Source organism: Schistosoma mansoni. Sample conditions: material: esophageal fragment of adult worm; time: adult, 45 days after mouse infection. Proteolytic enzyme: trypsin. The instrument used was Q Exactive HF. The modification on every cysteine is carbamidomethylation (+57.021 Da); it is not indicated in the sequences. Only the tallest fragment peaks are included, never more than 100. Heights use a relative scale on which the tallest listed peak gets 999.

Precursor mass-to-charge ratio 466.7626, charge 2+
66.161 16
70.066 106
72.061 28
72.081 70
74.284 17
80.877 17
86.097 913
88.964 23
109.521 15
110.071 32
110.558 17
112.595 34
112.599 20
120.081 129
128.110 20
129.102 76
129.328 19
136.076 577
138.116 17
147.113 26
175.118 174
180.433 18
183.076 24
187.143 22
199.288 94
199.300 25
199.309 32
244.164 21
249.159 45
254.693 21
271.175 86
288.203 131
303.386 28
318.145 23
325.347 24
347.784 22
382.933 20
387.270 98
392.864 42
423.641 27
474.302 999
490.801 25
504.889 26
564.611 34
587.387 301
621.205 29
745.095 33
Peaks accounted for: 72.081 [immonium V] | 86.097 [immonium L/I] | 136.076 [immonium Y] | 175.118 [y1+] | 183.076 [b2+] | 271.175 [y2-NH3+] | 288.203 [y2+] | 318.145 [a3+] | 387.270 [y3+] | 474.302 [y4+] | 587.387 [y5+]
Peptide: [Gln->pyro-Glu]-QAYLSVLR
How sure: secure, 99%
Modified residues: cyclisation to pyroglutamate on the N-terminus
Molecular formula: C43H69N11O12
Monoisotopic mass: 931.5127 Da
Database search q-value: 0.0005